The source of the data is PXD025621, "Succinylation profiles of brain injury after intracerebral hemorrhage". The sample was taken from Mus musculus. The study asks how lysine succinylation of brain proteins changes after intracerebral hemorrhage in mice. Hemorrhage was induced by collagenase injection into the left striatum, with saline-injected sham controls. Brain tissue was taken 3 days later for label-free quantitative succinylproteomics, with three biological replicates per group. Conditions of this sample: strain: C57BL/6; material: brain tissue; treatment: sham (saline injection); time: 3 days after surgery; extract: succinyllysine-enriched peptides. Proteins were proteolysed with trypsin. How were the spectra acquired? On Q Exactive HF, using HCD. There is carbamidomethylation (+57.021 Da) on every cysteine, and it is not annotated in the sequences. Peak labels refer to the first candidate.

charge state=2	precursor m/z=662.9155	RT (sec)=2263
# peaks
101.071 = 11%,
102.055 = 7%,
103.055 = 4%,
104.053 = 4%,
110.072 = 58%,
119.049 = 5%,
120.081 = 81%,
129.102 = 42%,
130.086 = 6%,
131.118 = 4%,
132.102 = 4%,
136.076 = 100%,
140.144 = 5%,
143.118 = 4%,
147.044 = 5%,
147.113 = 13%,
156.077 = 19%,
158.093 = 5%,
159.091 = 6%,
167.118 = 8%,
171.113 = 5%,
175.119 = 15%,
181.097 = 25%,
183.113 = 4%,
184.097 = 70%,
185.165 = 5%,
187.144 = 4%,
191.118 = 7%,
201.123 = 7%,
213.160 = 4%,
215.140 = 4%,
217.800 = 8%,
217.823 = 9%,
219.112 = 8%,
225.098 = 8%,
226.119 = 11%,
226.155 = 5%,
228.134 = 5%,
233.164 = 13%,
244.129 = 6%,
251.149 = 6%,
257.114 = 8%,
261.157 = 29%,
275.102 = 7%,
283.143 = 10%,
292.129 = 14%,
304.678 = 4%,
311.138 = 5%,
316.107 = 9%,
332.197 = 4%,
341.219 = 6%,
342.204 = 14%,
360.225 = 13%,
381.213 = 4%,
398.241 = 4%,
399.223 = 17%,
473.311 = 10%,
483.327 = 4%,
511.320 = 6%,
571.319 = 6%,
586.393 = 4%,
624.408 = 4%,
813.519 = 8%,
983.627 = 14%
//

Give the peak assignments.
{"129.102": "y(1)-H2O", "261.157": "y(2)", "399.223": "b(3)", "342.204": "b(2)", "983.627": "y(10)", "147.113": "y(1)", "360.225": "y(3)", "473.311": "y(4)", "813.519": "y(8)", "244.129": "y(2)-NH3", "130.086": "y(1)-NH3", "381.213": "b(3)-H2O", "304.678": "b(6)-H2O++", "586.393": "y(5)"}

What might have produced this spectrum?
LK(succ)GLGGLILVNK
Match confidence: 99%